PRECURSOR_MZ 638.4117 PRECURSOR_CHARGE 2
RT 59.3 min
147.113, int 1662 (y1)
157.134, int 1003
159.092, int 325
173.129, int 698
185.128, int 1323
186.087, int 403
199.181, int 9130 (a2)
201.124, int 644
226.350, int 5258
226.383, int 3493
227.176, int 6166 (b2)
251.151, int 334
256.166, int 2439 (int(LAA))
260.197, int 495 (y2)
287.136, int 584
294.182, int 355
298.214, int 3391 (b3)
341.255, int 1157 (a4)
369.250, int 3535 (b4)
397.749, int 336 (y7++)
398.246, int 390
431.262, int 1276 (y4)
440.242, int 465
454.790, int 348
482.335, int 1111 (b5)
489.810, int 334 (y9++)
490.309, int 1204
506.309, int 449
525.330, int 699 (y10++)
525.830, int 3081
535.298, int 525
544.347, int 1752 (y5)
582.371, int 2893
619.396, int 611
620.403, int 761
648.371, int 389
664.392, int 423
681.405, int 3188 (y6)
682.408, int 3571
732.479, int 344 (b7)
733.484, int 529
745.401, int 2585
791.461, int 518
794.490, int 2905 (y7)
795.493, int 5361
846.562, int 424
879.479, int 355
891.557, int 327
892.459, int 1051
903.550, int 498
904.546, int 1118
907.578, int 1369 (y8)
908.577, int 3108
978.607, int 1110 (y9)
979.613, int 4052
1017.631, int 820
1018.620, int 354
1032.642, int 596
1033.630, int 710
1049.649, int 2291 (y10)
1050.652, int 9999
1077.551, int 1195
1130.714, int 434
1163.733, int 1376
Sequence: ILAAILHLGNLK
Match confidence: very strong, 99%
Other possibilities: none in contention
Elemental formula: C60H106N16O14; Theoretical neutral mass: 1274.8074 Da; Error: +1.1 ppm; Cleavages seen: 9 of 11; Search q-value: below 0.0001; From protein: Unconventional myosin-Id (MYO1D, O94832); Residues: 270-281; Protein's organism: Homo sapiens; Neutral mass: 1274.809 Da; Residues whose order the peaks leave open: G9-N10

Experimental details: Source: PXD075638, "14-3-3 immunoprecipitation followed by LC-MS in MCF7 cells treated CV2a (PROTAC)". Sample: Homo sapiens. The study tests whether a molecular glue-based PROTAC (CV2a), linking a 14-3-3/ERα stabilizer to a VHL ligand, stabilizes the 14-3-3/ERα complex in cells. MCF7 cells were treated with vehicle (DMSO) or 10 µM CV2a for 6 or 24 h, and endogenous 14-3-3 was immunoprecipitated and its interactors were profiled by label-free LC-MS/MS. The sample: strain: MCF7; material: cells; extract: pan-14-3-3 immunoprecipitation. The proteins underwent trypsin digestion. Mass spectrometer Orbitrap Exploris 480, fragmentation HCD.